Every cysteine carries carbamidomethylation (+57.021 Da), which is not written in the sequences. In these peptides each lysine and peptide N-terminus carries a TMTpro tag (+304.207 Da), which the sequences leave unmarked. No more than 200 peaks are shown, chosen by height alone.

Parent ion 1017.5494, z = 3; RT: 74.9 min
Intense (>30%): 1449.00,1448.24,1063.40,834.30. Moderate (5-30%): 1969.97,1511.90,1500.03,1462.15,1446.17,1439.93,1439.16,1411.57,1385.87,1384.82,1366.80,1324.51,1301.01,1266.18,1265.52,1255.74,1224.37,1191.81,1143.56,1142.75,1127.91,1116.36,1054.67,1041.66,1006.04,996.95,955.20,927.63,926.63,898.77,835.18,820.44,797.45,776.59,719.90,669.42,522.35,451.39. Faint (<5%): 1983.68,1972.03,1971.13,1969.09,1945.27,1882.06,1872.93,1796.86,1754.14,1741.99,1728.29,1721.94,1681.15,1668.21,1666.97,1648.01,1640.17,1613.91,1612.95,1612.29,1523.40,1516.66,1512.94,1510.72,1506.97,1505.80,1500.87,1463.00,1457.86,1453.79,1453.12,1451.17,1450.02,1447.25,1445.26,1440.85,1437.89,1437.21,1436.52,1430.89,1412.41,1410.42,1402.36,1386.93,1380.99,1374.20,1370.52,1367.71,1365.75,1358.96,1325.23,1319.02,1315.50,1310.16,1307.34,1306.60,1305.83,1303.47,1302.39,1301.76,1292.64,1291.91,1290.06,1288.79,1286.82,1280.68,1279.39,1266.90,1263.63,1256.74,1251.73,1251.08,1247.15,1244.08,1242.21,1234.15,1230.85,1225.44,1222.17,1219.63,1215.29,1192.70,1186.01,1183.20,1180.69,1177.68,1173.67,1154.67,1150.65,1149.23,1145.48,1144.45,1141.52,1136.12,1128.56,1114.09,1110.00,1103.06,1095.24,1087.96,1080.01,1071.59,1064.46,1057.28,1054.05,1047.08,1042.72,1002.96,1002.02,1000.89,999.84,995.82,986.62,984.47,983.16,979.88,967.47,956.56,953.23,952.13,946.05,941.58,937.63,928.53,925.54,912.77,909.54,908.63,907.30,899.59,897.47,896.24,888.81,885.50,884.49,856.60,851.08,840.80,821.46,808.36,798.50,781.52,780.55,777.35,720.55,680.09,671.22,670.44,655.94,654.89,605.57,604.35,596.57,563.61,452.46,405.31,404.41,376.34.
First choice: VAESEGKELDELTDEQFAK
Confidence in the match: secure
Runners-up: none close
Modifications: only the fixed ones | Calculated mass: 3049.6277 Da | Protein: Argininosuccinate lyase (argH, A0A5P2AZL0) | Location: 402-420 | Species: Streptomyces venezuelae | Measured neutral mass: 3049.626 Da
Labelled peaks: 404.41 = b1+, 451.39 = y1+, 452.46 = y1+ M+1, 522.35 = y2+, 669.42 = y3+, 670.44 = y3+ M+1, 776.59 = b9++, 820.44 = b5+, 821.46 = b5+ M+1, 834.30 = b10++, 898.77 = b11++, 908.63 = y5-H2O+, 909.54 = y5-H2O+ M+1, 926.63 = y5+, 927.63 = y5+ M+1, 955.20 = b12++, 996.95 = b13-H2O++ or b13-NH3++, 1041.66 = y6+, 1042.72 = y6+ M+1, 1063.40 = b14++, 1116.36 = y14++, 1127.91 = b15++, 1142.75 = y7+, 1143.56 = y7+ M+1, 1180.69 = y15++, 1191.81 = b16++, 1224.37 = y16++, 1255.74 = y8+, 1256.74 = y8+ M+1, 1265.52 = b17++, 1288.79 = y17++, 1301.01 = b18++, 1324.51 = y18++, 1366.80 = y9-H2O+, 1367.71 = y9-H2O+ M+1, 1384.82 = y9+, 1385.87 = y9+ M+1, 1612.95 = y11+, 1613.91 = y11+ M+1, 1666.97 = b10+

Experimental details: The material is from Streptomyces venezuelae. Conditions of this sample: strain: NRRL B-65442; material: mycelium from agar colonies; time: 5 days; mixed channels: wild type and mtrA deletion, each on MYM agar and R2YE agar; genome: NZ_CP018074.1. The proteins underwent trypsin digestion. Mass spectrometer Orbitrap Eclipse, fragmentation CID. Fragment tolerance: 0.5 m/z.